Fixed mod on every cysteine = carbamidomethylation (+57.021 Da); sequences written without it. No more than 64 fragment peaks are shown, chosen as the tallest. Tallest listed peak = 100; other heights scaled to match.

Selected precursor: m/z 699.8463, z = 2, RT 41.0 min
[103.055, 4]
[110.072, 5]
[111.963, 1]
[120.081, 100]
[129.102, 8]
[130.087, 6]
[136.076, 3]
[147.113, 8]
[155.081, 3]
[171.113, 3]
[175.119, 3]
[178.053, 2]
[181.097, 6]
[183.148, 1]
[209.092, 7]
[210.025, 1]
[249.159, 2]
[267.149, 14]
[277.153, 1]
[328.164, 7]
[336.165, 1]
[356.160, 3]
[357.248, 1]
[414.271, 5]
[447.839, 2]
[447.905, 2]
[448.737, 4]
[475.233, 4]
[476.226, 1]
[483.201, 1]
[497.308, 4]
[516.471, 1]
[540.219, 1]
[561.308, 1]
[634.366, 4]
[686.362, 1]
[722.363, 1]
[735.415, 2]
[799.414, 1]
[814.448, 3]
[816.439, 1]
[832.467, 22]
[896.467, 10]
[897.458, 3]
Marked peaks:
  120.081 immonium F
  832.467 y8-CH4SO
  896.467 y8
  129.102 y1-H2O
  147.113 y1
  328.164 a3
  209.092 b2
  130.087 y1-NH3
  181.097 a2
  110.072 immonium H
  414.271 y4
  634.366 y6-CH4SO
  497.308 y5-CH4SO
  448.737 y8 2+
  356.160 b3
  155.081 internal-GP
  735.415 y7-CH4SO
  799.414 y7
  561.308 y5
  483.201 internal-PTHM(ox)
  336.165 internal-PTH
  357.248 y3
Possible peptides:
- (pyro)-QPFFPTHM(ox)GPIK [0.99]
PTMs: cyclisation to pyroglutamate on the N-terminus and oxidation on M8 | Formula: C67H95N15O16S | Explained intensity: 79% | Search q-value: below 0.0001 | Residues the ladder does not order: Q1-P2, T6-H7, P10-I11

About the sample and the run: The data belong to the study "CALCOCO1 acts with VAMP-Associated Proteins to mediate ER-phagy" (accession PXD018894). The material is from Homo sapiens. Sample details: strain: Flp-In T-REx HEK293; material: cell lysate; genotype: stable expression of EGFP-CALCOCO1; treatment: bait: EGFP-CALCOCO1; extract: GFP immunoprecipitate. Digestion: trypsin. Acquisition: HCD on Q Exactive.